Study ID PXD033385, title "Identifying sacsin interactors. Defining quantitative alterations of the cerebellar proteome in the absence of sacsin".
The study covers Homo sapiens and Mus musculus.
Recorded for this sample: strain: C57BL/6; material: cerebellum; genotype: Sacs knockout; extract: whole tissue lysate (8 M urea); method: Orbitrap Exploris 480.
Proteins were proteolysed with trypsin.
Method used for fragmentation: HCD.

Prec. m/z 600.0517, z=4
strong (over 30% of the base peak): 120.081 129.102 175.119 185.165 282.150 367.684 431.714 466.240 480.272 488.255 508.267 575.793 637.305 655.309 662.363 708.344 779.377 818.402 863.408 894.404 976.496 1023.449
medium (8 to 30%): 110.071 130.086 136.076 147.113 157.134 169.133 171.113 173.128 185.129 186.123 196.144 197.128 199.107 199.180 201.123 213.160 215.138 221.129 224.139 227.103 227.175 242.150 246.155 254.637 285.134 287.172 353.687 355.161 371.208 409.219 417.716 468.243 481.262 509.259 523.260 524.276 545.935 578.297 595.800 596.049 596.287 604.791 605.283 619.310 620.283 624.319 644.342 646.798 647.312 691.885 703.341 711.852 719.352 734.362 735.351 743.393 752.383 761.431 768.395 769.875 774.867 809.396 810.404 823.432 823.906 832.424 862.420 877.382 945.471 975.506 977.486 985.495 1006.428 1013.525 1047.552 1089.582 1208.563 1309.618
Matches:
* QLFHPE(-18.01)QLITGKEDAANNYAR [50%]
Neutral mass: 2396.178 Da
Interpreted peaks: 431.714 b7++; 508.267 b4-H2O; 637.305 y5; 894.404 y8; 655.309 y12++; 1023.449 y9; 708.344 y6; 779.377 y7; 367.684 b6++; 120.081 F immonium; 488.255 b8++; 175.119 y1; 110.071 H immonium; 371.208 b3-H2O; 523.260 y4; 136.076 Y immonium; 186.123 int GK; 224.139 b2-H2O; 823.906 y15-NH3++; 719.352 y19+++; 711.852 y13++; 646.798 y12-NH3++; 975.506 b8; 409.219 y3; 862.420 b7; 197.128 int IT-H2O; 246.155 y2; 199.180 int LI-CO; 768.395 y14++; 595.800 prec-NH3++++; 1006.428 y9-NH3; 734.362 b6; 1309.618 y12; 596.049 prec-NH3++++ isotope; 877.382 y8-NH3; 604.791 y11++; 287.172 int TGK; 1208.563 y11; 703.341 y13-NH3++; 242.150 b2; 215.138 int IT; 254.637 b4-H2O++; 832.424 y15++; 743.393 b13-H2O++; 620.283 y5-NH3; 227.175 int LI; 285.134 int FH